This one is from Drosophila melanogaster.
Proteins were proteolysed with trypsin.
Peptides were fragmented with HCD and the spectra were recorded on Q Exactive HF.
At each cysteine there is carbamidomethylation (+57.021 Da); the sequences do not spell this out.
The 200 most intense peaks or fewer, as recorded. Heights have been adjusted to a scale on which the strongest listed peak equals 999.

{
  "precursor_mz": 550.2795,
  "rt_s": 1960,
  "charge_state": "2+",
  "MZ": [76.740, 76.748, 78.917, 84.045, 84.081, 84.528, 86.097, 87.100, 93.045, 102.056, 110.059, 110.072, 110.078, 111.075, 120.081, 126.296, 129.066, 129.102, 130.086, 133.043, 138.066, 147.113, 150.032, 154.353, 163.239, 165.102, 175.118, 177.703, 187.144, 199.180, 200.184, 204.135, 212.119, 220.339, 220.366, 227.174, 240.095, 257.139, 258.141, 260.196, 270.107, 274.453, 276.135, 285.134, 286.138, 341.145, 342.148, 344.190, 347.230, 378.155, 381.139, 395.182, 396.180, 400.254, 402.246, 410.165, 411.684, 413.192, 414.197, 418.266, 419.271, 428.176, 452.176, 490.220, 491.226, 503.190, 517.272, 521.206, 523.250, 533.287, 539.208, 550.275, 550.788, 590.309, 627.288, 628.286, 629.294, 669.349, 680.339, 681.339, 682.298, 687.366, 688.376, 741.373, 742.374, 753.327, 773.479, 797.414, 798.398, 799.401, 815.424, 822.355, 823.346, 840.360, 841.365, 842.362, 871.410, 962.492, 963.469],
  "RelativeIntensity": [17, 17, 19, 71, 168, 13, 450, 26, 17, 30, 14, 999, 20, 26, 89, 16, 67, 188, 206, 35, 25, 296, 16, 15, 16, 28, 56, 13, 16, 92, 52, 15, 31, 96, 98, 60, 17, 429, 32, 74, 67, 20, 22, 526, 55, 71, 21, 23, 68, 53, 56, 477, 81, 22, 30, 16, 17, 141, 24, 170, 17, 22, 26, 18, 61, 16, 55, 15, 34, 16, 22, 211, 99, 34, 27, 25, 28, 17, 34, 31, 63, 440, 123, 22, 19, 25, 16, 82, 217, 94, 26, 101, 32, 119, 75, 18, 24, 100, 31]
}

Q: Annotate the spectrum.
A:
147.113: y1
260.196: y2
347.230: y3
418.266: y4
533.287: y5
590.309: y6
687.366: y7
344.190: y7^2+
815.424: y8
962.492: y9
285.134: b2
413.192: b3
682.298: b6
753.327: b7
840.360: b8
129.102: y1-H2O
130.086: y1-NH3
400.254: y4-H2O
669.349: y7-H2O
797.414: y8-H2O
798.398: y8-NH3
395.182: b3-H2O
822.355: b8-H2O
823.346: b8-NH3
411.684: b8-H2O^2+
257.139: a2
550.275: precursor^2+
270.107: int PGD
276.135: int FQ
341.145: int PGDA
428.176: int PGDAS
84.045: imm Q-NH3
84.081: imm K-NH3
86.097: imm L/I
110.072: imm H
120.081: imm F
87.100: imm L/I 13C
111.075: imm H 13C
258.141: a2 13C
286.138: b2 13C
342.148: int PGDA 13C
414.197: b3 13C
419.271: y4 13C
799.401: y8-NH3 13C
841.365: b8 13C
842.362: b8 13C2

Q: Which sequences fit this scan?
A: HFQPGDASIK
Match probability: 0.99

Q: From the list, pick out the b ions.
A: b2, b3, b6, b7 and b8.

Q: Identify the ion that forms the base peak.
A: m/z 110.072: imm H, the immonium ion of histidine.

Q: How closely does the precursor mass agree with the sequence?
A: Using the theoretical m/z of 550.2802, one obtains an error of -1.2 ppm.

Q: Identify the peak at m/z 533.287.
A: Peak at m/z 533.287, assigned y5: the last 5 residues (DASIK), charge 1+.